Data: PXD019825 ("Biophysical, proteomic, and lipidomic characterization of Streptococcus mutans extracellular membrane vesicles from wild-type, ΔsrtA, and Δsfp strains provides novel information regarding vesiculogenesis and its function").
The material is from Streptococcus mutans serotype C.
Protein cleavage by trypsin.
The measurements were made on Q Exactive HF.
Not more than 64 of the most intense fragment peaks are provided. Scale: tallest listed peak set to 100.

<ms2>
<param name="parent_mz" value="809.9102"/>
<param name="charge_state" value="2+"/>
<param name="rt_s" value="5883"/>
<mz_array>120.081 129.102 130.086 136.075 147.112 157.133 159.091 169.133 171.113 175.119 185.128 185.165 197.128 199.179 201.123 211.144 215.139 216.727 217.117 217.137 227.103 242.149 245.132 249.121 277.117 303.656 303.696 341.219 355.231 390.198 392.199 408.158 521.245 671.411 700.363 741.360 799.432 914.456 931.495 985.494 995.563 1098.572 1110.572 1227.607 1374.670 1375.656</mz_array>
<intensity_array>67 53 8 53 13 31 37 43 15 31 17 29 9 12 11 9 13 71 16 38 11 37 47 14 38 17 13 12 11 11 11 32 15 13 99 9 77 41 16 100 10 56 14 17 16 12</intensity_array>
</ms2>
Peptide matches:
- IMFEIADVPEEVAR, 99%
Calculated mass: 1617.8072 Da | Error: -0.9 ppm | Bonds covered: 8 of 13 | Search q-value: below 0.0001 | From protein: Large ribosomal subunit protein uL16 (rplP, Q8DS20) | Protein positions: 102-115 | Organism: Streptococcus mutans
Peak labels: immonium F = 120.08, int IA-CO = 157.13, int VP-CO = 169.13, int VA = 171.11, y1 = 175.12, int IA = 185.13, int VP = 197.13, a2 = 217.14, int PE = 227.10, b2 = 245.13, int FE-CO = 249.12, int FE = 277.12, b3 = 392.20, int MFE = 408.16, b4 = 521.25, y6 = 700.36, y7 = 799.43, y8 = 914.46, y9 = 985.49, y10 = 1098.57, y11 = 1227.61, y12 = 1374.67